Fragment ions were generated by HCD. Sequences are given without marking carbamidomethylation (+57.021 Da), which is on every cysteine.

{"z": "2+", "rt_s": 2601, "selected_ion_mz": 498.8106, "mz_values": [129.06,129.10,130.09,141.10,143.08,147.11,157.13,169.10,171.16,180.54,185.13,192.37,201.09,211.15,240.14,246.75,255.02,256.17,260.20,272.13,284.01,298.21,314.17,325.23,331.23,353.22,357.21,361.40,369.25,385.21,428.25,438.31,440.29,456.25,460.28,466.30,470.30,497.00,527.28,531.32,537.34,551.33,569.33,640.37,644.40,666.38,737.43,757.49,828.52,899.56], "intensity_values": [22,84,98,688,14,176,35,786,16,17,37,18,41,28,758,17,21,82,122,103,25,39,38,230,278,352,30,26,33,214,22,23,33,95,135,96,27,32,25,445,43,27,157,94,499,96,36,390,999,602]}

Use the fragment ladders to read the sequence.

In neutral form, the 2+ precursor at m/z 498.8106 has a mass of 995.607 Da.

Reading from the C-terminal end, the y series starts at water plus a proton (19.018):
y1 147.11: +128.09 = K
y2 260.20: +113.09 = L/I
y3 331.23: +71.03 = A
y4 460.28: +129.05 = E
y5 531.32: +71.04 = A
y6 644.40: +113.08 = L/I
y7 757.49: +113.09 = L/I
y8 828.52: +71.03 = A
y9 899.56: +71.04 = A
Between the last y ion and the whole peptide (MH+): 97.05 = P

With a proton (1.007) as the starting point, the b ladder from the N-terminus reads:
b2 169.10: +168.09 = a gap, perhaps A + P
b3 240.14: +71.04 = A
b4 353.22: +113.08 = L/I
b5 466.30: +113.08 = L/I
b6 537.34: +71.04 = A
b7 666.38: +129.04 = E
b8 737.43: +71.05 = A
Whole peptide (MH+, less water) minus the last b ion: 241.17 = a gap, perhaps K + L/I

The peptide in the match is PAALIAEALK, at 995.602 Da by calculation. The masses do not tell L from I, so that choice is not read from the ladders.

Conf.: 0.99
Peak identities: 147.11 is y1 | 260.20 is y2 | 331.23 is y3 | 460.28 is y4 | 531.32 is y5 | 644.40 is y6 | 757.49 is y7 | 828.52 is y8 | 899.56 is y9 | 169.10 is b2 | 240.14 is b3 | 353.22 is b4 | 466.30 is b5 | 537.34 is b6 | 666.38 is b7 | 737.43 is b8 | 129.10 is y1-H2O | 130.09 is y1-NH3 | 141.10 is a2 | 325.23 is a4 | 438.31 is a5 | 143.08 is int. AA | 157.13 is int. AL-CO | 185.13 is int. AL | 201.09 is int. AE | 256.17 is int. AAL | 272.13 is int. AEA | 298.21 is int. ALI | 314.17 is int. IAE | 369.25 is int. AALI | 385.21 is int. IAEA